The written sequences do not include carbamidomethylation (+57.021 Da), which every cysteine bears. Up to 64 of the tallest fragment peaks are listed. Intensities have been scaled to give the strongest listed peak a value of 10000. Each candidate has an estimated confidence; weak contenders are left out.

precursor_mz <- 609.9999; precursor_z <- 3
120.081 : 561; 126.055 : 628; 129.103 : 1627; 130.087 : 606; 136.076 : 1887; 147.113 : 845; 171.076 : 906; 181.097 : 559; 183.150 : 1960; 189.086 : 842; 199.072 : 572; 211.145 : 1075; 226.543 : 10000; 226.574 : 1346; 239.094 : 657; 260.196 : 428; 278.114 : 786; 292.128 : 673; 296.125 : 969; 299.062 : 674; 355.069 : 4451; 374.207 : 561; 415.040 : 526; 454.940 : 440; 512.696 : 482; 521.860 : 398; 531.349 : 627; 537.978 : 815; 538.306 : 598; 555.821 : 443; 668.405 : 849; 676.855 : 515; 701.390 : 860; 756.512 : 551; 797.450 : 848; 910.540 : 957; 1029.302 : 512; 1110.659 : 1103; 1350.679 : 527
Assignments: immonium Y at 136.076, y1-H2O at 129.103, y10 at 1110.659, b3-H2O at 296.125, y8 at 910.540, y12^2 at 701.390, y6 at 668.405, y7 at 797.450, y1 at 147.113, a2 at 189.086, y14^3 at 537.978, y5 at 531.349, y1-NH3 at 130.087, b2-H2O at 199.072, int PLY at 374.207, y10^2 at 555.821, y2 at 260.196
ID: ESPLYQSLIEHSLALK
Reliability: 99%
Formula: C83H134N20O26; Theoretical neutral mass: 1826.9778 Da; Precursor mass error: +0.0 ppm; Bonds covered: 9 of 15; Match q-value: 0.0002

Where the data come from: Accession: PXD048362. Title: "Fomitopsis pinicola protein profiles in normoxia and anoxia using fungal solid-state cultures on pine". Biological source: Fomitopsis pinicola. Proteins were cut into peptides with trypsin. Data were collected on Orbitrap Exploris 480.